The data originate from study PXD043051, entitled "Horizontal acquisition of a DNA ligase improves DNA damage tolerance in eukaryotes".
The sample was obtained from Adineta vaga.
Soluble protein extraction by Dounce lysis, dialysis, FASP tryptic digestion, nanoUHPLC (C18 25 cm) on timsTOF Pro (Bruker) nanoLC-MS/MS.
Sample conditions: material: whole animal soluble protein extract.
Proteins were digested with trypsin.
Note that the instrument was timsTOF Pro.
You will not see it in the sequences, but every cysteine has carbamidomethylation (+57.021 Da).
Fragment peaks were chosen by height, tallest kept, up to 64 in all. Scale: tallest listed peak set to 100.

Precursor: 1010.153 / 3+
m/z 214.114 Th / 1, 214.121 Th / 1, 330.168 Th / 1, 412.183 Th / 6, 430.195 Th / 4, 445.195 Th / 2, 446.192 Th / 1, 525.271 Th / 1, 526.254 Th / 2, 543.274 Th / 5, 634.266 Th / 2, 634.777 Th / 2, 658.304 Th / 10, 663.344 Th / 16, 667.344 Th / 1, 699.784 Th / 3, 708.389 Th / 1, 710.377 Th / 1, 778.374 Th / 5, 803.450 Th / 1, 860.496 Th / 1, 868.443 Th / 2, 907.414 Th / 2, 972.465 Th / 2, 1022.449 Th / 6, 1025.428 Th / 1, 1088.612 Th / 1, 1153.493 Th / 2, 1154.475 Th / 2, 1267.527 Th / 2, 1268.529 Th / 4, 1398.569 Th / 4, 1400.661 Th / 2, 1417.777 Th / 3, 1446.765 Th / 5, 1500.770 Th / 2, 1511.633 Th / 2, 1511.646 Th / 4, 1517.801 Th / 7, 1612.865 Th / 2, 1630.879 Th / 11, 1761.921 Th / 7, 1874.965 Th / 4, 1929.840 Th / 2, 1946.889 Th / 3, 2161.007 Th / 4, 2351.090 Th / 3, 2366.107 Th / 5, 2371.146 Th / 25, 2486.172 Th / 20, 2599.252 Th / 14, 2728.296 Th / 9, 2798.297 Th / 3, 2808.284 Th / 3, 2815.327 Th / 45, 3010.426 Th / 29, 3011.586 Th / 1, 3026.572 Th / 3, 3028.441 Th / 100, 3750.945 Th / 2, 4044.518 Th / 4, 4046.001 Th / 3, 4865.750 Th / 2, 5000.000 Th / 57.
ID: NVSELDPITLHNLAIMNMEDDPSGGFAK (98%)
Elemental formula: C130H206N34O45S2
Intensity explained: 71%
Cleavages seen: 16 of 27
Source protein: Tetratricopeptide repeat protein 30 (EDS130_LOCUS26877, A0A814YHF8)
Peak annotations:
214.121 → b2+
330.168 → int. SEL
412.183 → b4-H2O+
430.195 → b4+
445.195 → int. SELD
525.271 → b5-H2O+
526.254 → b5-NH3+
543.274 → b5+
634.266 → y12++
658.304 → b6+
663.344 → y7+
667.344 → b12++
699.784 → y13++
778.374 → y8+
868.443 → b8+
1022.449 → y10+
1153.493 → y11+
1267.527 → y12+
1398.569 → y13+
1446.765 → b13+
1500.770 → b14-NH3+
1511.646 → y14+
1517.801 → b14+
1612.865 → b15-H2O+
1630.879 → b15+
1761.921 → b16+
1929.840 → y18-NH3+
1946.889 → y18+
2161.007 → y20+
2366.107 → b21+
2371.146 → y22+
2486.172 → y23+
2599.252 → y24+
2728.296 → y25+
2798.297 → y26-NH3+
2815.327 → y26+
3028.441 → precursor+